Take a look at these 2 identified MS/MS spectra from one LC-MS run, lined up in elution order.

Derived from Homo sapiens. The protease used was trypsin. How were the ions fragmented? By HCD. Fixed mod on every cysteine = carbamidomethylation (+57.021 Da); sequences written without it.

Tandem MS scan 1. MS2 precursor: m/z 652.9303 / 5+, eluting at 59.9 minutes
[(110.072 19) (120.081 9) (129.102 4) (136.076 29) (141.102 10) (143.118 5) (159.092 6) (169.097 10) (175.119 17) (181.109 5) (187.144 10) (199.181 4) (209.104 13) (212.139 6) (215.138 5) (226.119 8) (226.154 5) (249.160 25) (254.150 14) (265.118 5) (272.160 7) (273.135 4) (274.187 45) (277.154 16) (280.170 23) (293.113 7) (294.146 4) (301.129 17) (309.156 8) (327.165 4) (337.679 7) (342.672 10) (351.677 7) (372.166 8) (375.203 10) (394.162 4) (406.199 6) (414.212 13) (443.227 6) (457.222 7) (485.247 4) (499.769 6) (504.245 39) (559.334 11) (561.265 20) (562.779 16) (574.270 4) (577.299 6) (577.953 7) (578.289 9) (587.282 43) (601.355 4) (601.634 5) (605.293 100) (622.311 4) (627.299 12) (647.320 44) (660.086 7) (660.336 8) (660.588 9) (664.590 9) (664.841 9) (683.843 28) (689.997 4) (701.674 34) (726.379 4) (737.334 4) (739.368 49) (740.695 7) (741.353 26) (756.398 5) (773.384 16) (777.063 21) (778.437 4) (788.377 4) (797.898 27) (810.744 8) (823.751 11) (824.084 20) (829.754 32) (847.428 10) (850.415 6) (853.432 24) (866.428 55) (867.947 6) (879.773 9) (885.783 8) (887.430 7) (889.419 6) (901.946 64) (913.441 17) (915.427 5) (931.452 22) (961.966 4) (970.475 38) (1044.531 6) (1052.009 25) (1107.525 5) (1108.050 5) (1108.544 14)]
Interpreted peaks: 175.119 -> y1 | 274.187 -> y2 | 559.334 -> y4 | 280.170 -> y4²⁺ | 337.679 -> y5²⁺ | 562.779 -> y9²⁺ | 627.299 -> y10²⁺ | 683.843 -> y11²⁺ | 741.353 -> y12²⁺ | 797.898 -> y13²⁺ | 866.428 -> y14²⁺ | 577.953 -> y14³⁺ | 901.946 -> y15²⁺ | 601.634 -> y15³⁺ | 970.475 -> y16²⁺ | 647.320 -> y16³⁺ | 1052.009 -> y17²⁺ | 701.674 -> y17³⁺ | 1108.544 -> y18²⁺ | 739.368 -> y18³⁺ | 777.063 -> y19³⁺ | 810.744 -> y20³⁺ | 829.754 -> y21³⁺ | 853.432 -> y22³⁺ | 885.783 -> y23³⁺ | 788.377 -> y6-NH3 | 889.419 -> y7-NH3 | 1107.525 -> y9-NH3 | 961.966 -> y16-NH3²⁺ | 141.102 -> internal-PA-CO | 169.097 -> internal-PA | 181.109 -> internal-HA-CO | 187.144 -> internal-TI-CO | 209.104 -> internal-HA | 215.138 -> internal-TI | 226.119 -> internal-PAG | 249.160 -> internal-IY-CO | 254.150 -> internal-GTI-H2O | 265.118 -> internal-YE-CO | 272.160 -> internal-GTI | 273.135 -> internal-YH-CO | 277.154 -> internal-IY | 293.113 -> internal-YE | 301.129 -> internal-YH | 327.165 -> internal-TPAG | 372.166 -> internal-YHA | 394.162 -> internal-YET | 406.199 -> internal-IYE | 414.212 -> internal-LYH | 485.247 -> internal-LYHA | 110.072 -> H immonium | 120.081 -> F immonium | 136.076 -> Y immonium | 578.289 -> y14³⁺ iso1
Sequence: (ac)-GIYETPAGTILYHAHLDIEAFTMDREVR (99%)
PTMs: acetylation on the N-terminus | Molecular formula: C146H222N38O45S | Share of listed intensity explained: 64%

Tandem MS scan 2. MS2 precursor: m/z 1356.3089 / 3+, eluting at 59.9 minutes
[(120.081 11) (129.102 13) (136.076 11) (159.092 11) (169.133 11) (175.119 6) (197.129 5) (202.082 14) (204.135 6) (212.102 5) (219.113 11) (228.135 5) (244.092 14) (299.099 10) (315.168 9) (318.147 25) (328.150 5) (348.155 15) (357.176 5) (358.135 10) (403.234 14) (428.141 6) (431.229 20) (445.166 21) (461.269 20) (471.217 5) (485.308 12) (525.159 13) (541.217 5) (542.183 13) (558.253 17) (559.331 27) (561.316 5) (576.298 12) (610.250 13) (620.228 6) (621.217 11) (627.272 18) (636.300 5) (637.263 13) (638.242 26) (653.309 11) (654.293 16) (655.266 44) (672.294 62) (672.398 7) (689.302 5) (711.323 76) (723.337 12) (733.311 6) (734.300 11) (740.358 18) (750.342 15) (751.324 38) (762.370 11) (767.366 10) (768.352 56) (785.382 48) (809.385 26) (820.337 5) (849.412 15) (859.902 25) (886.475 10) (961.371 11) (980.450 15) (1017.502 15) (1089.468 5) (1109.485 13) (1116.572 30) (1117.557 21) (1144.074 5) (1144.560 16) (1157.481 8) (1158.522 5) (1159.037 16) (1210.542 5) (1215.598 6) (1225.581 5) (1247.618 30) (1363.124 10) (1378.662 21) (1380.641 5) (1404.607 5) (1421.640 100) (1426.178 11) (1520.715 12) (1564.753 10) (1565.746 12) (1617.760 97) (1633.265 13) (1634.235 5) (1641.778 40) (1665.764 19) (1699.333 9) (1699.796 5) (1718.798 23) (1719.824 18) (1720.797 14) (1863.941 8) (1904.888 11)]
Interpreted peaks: 204.135 -> y2 | 461.269 -> y4 | 576.298 -> y5 | 762.370 -> y6 | 849.412 -> y7 | 980.450 -> y8 | 1109.485 -> y9 | 1210.542 -> y10 | 1421.640 -> y12 | 711.323 -> y12²⁺ | 1520.715 -> y13 | 1617.760 -> y14 | 809.385 -> y14²⁺ | 1718.798 -> y15 | 859.902 -> y15²⁺ | 1904.888 -> y16 | 1564.753 -> y26²⁺ | 1641.778 -> y28²⁺ | 202.082 -> b2 | 445.166 -> b4 | 672.294 -> b6 | 785.382 -> b7 | 1215.598 -> b11 | 1225.581 -> b21²⁺ | 129.102 -> y1-H2O | 315.168 -> y3-H2O | 1404.607 -> y12-NH3 | 1633.265 -> y28-NH3²⁺ | 299.099 -> b3-NH3 | 428.141 -> b4-NH3 | 542.183 -> b5-NH3 | 654.293 -> b6-H2O | 655.266 -> b6-NH3 | 767.366 -> b7-H2O | 768.352 -> b7-NH3 | 169.133 -> internal-PV-CO | 197.129 -> internal-PV | 212.102 -> internal-PN | 228.135 -> internal-NL | 244.092 -> internal-NE | 318.147 -> internal-PGY | 328.150 -> internal-PET | 357.176 -> internal-ENL | 358.135 -> internal-NEN | 431.229 -> internal-LPGY | 471.217 -> internal-NENL | 689.302 -> internal-PETMVM | 136.076 -> Y immonium | 159.092 -> W immonium
Sequence: NSNENLLPGYLKPETMVMMWTPVPNTEMSWDKEGK (99%)
PTMs: none | Molecular formula: C179H276N44O56S4 | Share of listed intensity explained: 60%